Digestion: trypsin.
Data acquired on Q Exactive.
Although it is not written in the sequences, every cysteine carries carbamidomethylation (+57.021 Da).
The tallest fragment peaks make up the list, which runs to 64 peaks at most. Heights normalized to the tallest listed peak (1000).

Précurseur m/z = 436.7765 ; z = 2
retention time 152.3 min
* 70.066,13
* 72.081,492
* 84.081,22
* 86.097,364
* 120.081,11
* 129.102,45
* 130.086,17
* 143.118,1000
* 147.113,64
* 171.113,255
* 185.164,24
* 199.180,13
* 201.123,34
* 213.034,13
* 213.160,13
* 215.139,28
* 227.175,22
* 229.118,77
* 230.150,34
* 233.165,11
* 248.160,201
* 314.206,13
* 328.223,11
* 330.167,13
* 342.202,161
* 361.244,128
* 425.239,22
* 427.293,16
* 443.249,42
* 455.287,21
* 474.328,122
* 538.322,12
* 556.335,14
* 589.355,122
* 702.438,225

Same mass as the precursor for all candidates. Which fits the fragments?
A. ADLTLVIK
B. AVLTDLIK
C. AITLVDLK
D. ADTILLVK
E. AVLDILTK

The peptide is AVLDILTK (E). b and y ion matches: 1 for A, 4 for B, 1 for C, 1 for D and 7 for E.

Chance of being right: 99%
Peak labels: 143.12 a2 | 72.08 immonium V | 86.10 immonium L/I | 171.11 b2 | 702.44 y6 | 248.16 y2 | 342.20 internal-LDI | 361.24 y3 | 474.33 y4 | 589.36 y5 | 229.12 internal-LD | 147.11 y1 | 129.10 y1-H2O | 443.25 internal-DILT | 201.12 internal-LD-CO | 230.15 y2-H2O | 215.14 internal-LT | 185.16 internal-VL-CO | 84.08 immonium K-NH3 | 227.18 internal-IL | 455.29 internal-LDIL | 130.09 y1-NH3 | 213.16 internal-VL | 199.18 internal-IL-CO | 328.22 internal-ILT